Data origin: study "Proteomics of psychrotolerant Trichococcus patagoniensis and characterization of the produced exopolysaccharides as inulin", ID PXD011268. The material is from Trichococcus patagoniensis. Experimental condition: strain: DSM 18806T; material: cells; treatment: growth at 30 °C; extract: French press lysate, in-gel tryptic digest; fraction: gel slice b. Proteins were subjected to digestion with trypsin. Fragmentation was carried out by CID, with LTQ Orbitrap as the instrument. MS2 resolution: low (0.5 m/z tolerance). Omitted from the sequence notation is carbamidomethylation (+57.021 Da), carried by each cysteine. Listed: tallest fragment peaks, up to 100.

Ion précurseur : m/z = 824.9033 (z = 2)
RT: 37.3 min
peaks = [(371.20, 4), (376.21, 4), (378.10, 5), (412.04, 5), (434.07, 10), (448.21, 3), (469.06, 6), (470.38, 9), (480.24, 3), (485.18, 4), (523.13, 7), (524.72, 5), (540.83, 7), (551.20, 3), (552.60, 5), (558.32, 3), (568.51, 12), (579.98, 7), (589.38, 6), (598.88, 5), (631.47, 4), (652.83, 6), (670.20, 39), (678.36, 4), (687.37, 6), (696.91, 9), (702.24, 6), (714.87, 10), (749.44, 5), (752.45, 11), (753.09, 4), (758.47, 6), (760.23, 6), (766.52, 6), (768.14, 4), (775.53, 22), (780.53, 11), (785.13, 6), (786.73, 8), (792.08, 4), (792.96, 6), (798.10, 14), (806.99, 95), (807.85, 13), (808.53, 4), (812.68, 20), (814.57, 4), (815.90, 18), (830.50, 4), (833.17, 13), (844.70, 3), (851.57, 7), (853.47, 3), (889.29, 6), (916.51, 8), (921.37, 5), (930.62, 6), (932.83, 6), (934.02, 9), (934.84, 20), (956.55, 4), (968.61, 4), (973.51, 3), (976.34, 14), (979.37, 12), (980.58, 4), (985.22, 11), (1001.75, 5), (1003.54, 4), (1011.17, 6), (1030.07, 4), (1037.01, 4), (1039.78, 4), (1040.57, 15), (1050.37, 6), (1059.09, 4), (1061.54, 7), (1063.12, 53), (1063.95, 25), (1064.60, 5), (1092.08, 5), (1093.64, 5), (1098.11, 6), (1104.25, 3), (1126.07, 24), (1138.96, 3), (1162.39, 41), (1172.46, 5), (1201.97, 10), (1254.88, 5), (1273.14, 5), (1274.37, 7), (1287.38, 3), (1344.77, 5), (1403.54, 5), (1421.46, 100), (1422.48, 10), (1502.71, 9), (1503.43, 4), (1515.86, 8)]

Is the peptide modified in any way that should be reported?
No modification to report.

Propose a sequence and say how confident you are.
VQGSDVETYFFTQK (confident)

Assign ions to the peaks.
376.21 y3 +TQK, 523.13 y4 +F, 670.20 y5 +F, 833.17 y6 +Y, 1063.12 y8 +ET, 1162.39 y9 +V, 1421.46 y12 +GSD, 775.53 y13^2+ +Q, 979.37 b9, 1502.71 b13, 1403.54 y12-18, 469.06 b5-18, 798.10 b8-18, 815.90 precursor-18^2+, 1063.95 y8 M+1, 1422.48 y12 M+1

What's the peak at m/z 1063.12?
The m/z 1063.12 peak is y8, meaning the last 8 residues (ETYFFTQK), charge 1+.

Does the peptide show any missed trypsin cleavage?
Missed sites: 0.